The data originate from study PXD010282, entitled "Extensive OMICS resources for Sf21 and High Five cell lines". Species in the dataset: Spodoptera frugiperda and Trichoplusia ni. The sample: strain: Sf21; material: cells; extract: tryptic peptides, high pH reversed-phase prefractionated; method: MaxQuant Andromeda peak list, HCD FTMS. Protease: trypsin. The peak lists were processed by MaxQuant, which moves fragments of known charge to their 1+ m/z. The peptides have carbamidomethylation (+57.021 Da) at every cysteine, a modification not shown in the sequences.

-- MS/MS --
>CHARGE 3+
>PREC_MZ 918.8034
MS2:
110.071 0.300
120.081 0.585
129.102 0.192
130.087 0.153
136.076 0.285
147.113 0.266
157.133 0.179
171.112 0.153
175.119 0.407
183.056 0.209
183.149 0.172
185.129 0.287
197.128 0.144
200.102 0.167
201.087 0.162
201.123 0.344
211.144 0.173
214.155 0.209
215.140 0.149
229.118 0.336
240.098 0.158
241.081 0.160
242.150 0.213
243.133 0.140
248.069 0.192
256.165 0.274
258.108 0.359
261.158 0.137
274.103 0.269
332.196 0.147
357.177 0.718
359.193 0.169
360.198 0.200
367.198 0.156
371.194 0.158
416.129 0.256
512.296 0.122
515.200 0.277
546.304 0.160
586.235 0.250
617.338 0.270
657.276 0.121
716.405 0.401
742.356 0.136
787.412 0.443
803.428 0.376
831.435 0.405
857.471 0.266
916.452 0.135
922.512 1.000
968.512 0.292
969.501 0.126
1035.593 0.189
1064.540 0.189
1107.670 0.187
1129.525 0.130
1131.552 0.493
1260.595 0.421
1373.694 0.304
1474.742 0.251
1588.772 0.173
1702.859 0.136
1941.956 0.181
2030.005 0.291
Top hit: VEQIAAIAQELNTLEYHDVASVNAR
How sure: very strong, 99%
Modifications: none
Chemical formula: C119H192N34O41
Calculated mass: 2753.3984 Da
Intensity explained: 39%
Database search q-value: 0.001
Measured neutral mass: 2753.388 Da
Assigned peaks: 110.071 [Imm-H]; 136.076 [Imm-Y]; 175.119 [y1]; 201.123 [a2]; 229.118 [b2]; 256.165 [internal IAA]; 357.177 [b3]; 360.198 [y3]; 371.194 [internal EQI]; 546.304 [y5]; 617.338 [y6]; 716.405 [y7]; 831.435 [y8]; 1131.552 [y10]; 1260.595 [y11]; 1373.694 [y12]; 1474.742 [y13]; 1588.772 [y14]; 1941.956 [y17-NH3]; 2030.005 [y18]